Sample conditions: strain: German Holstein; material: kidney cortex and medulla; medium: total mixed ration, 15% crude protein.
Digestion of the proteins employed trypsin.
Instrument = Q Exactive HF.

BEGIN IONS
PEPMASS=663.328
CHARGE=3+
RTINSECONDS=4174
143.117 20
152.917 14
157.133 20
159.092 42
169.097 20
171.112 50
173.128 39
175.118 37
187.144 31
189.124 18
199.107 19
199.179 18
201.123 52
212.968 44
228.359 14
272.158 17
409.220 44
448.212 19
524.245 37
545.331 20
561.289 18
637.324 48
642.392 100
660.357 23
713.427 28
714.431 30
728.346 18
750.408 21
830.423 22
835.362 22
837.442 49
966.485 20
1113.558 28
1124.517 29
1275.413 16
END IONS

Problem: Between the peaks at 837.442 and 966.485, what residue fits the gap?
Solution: The residue matching the gap of 129.043 is glutamate (E), residue mass 129.043.

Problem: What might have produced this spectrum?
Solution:
1) TPMTSQKTFESLLDFSR | confident

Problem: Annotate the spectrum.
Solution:
y_1: 175.118
y_3: 409.220
y_4: 524.245
y_5: 637.324
y_6: 750.408
y_7: 837.442
y_8: 966.485
y_9: 1113.558
b_2: 199.107
a_2: 171.112

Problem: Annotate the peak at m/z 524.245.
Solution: At m/z 524.245: y_4, corresponding to the last 4 residues (DFSR), charge 1+.

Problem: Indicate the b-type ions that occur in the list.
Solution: b2.